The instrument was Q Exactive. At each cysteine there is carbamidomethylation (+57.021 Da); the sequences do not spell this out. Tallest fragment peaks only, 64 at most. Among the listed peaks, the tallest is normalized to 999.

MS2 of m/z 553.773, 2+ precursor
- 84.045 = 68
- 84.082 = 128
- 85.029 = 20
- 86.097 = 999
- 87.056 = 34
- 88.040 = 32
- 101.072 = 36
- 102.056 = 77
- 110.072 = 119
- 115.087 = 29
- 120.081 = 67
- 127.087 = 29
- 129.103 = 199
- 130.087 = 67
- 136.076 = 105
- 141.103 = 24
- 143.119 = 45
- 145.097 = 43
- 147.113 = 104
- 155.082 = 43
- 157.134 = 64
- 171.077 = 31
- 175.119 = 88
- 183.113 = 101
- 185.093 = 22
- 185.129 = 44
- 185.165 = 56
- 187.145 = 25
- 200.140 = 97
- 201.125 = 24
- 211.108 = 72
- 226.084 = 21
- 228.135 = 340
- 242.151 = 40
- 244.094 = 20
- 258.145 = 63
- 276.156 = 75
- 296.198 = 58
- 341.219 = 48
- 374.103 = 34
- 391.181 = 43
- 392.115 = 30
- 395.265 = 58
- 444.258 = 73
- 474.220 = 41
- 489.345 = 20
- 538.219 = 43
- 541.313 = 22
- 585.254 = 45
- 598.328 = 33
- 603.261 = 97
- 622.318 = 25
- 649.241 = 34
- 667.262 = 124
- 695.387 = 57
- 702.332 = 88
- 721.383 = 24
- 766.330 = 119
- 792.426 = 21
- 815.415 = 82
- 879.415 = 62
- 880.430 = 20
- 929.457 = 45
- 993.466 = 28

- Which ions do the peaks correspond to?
  y1 = 147.113, y2 = 276.156, y3 = 391.181, y4 = 538.219, y5 = 667.262, y6 = 766.330, y7 = 879.415, y8 = 993.466, b2 = 228.135, b3 = 341.219, y1-H2O = 129.103, y1-NH3 = 130.087, y2-H2O = 258.145, y4-CH4SO = 474.220, y5-CH4SO = 603.261, y6-CH4SO = 702.332, y7-CH4SO = 815.415, y8-CH4SO = 929.457, b2-NH3 = 211.108, a2 = 200.140, int. EM[Oxidation]D-H2O = 374.103, int. EM[Oxidation]D = 392.115, imm. E-H2O = 84.045, imm. K-NH3 = 84.082, imm. L/I = 86.097, imm. N = 87.056, imm. D = 88.040, imm. E = 102.056, y7 13C = 880.430

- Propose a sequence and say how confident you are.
  - INLVEM[Oxidation]DEK, 99%

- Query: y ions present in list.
  y1, y2, y3, y4, y5, y6, y7 and y8.